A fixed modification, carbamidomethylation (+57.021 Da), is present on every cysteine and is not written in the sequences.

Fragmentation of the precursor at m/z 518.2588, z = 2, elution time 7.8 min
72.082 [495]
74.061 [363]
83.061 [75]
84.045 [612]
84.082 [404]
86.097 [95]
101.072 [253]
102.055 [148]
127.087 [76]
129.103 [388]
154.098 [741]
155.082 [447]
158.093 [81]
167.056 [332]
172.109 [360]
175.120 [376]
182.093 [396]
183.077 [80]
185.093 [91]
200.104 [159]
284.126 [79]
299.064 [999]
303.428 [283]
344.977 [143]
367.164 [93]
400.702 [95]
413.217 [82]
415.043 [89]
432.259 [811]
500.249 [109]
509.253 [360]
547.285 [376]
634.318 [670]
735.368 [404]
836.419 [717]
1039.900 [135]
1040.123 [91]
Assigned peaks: y1 +R at 175.120; y4 +SGL at 432.259; y5 +D at 547.285; y6 +S at 634.318; y7 +T at 735.368; y8 +T at 836.419; b2 +QA at 200.104; y1-NH3 at 158.093; b2-H2O at 182.093; b2-NH3 at 183.077; b3-NH3 at 284.126; a1 at 101.072; a2 at 172.109; parent-H2O(2+) at 509.253; Imm-T at 74.061; Imm-Q-NH3 at 84.045; Imm-L/I at 86.097
Peptide: QATTSDSGLR
Estimated confidence: 0.99
Matched intensity: 54% | Bond coverage: 6 of 9 | Species: Homo sapiens

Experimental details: Species of origin: Homo sapiens. Conditions of this sample: strain: HEK293; material: immunoprecipitated Myc-VASP gel band; genotype: overexpression of Myc-tagged human VASP; treatment: MG-132; dose: 10 µM; time: 1 h; extract: Myc immunoprecipitation. Proteolytic enzyme: trypsin. Which instrument and fragmentation? Q Exactive HF and HCD.